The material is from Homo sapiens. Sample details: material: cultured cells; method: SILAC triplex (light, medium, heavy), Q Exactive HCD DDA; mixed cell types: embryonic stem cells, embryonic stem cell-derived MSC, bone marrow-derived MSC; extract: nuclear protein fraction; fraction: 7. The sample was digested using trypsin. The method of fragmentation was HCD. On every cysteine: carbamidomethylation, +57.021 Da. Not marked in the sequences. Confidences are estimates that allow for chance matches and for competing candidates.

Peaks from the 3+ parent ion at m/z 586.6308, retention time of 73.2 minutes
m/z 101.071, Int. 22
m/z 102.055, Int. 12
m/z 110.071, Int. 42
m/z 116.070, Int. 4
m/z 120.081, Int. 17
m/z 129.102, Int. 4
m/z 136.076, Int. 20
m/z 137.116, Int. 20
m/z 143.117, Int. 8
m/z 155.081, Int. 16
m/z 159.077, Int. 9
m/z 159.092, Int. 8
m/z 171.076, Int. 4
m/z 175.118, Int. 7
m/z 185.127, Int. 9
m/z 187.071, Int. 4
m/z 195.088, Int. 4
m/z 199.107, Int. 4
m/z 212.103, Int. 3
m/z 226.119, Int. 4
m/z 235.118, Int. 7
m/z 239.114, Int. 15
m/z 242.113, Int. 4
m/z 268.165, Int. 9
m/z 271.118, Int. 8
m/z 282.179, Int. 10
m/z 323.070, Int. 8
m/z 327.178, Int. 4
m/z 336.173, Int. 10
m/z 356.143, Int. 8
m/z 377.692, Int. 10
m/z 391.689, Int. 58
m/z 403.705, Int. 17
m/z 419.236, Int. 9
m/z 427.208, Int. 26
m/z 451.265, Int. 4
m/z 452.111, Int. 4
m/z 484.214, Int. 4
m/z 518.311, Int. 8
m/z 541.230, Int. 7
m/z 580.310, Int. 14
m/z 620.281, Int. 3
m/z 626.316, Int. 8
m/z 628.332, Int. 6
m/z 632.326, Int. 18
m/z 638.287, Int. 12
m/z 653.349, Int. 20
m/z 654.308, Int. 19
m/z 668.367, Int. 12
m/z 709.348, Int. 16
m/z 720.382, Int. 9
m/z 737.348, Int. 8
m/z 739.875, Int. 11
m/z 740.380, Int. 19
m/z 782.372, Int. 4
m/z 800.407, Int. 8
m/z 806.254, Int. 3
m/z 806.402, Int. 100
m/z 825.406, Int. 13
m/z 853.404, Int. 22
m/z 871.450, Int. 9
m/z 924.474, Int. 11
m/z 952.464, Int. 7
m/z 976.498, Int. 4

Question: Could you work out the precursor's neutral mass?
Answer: 1756.871 Da, i.e. (m/z − 1.00728) × 3.

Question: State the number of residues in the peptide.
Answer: Number of residues: 14.

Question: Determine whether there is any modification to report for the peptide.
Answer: No, there is none to report.

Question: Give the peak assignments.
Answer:
175.118 y_1
451.265 y_3
580.310 y_4
709.348 y_5
806.402 y_6
403.705 y_6²⁺
976.498 y_8
541.230 b_4
271.118 b_4²⁺
654.308 b_5
782.372 b_6
391.689 b_6²⁺
853.404 b_7
427.208 b_7²⁺
952.464 b_8
626.316 a_5
268.165 int AVP
356.143 int PEE
101.071 imm(Q)
102.055 imm(E)
110.071 imm(H)
136.076 imm(Y)

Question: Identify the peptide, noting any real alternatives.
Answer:
* RHCSLQAVPEEIYR (very strong)

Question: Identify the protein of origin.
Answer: Protein scribble homolog (SCRIB, Q14160), residues 20 to 33.

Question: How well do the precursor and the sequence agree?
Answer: The computed m/z is 586.6299; the error is therefore +1.5 ppm.